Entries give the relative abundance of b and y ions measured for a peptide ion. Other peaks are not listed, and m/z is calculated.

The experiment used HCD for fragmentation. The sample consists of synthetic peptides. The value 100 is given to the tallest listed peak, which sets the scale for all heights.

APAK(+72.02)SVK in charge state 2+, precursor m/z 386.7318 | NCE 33
147.113 54 y1
169.097 86 b2
220.629 13 b4++
240.134 45 b3
313.679 6 b6++
333.213 99 y3
440.250 95 b4
527.282 3 b5
533.329 50 y4
604.366 100 y5
626.351 2 b6

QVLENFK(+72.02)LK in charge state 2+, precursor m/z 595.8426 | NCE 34
147.113 37 y1
228.134 23 b2
260.197 14 y2
341.218 7 b3
460.313 14 y3
470.261 10 b4
522.790 100 b8++
607.381 17 y4
721.424 35 y5
850.467 36 y6
963.551 56 y7
1044.572 45 b8

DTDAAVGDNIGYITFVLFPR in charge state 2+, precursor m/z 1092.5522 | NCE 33
175.119 13 y1
217.082 22 b2
272.172 42 y2
332.109 42 b3
403.146 47 b4
419.240 28 y3
474.183 57 b5
532.324 24 y4
573.251 11 b6
630.273 2 b7
631.393 17 y5
745.300 2 b8
778.461 13 y6
859.343 2 b9
879.509 33 y7
972.427 4 b10
992.593 27 y8
1029.448 1 b11
1155.656 18 y9
1212.678 100 y10
1325.762 17 y11
1439.805 27 y12
1554.832 13 y13
1611.853 74 y14
1710.921 17 y15
1781.958 5 y16
1852.996 1 y17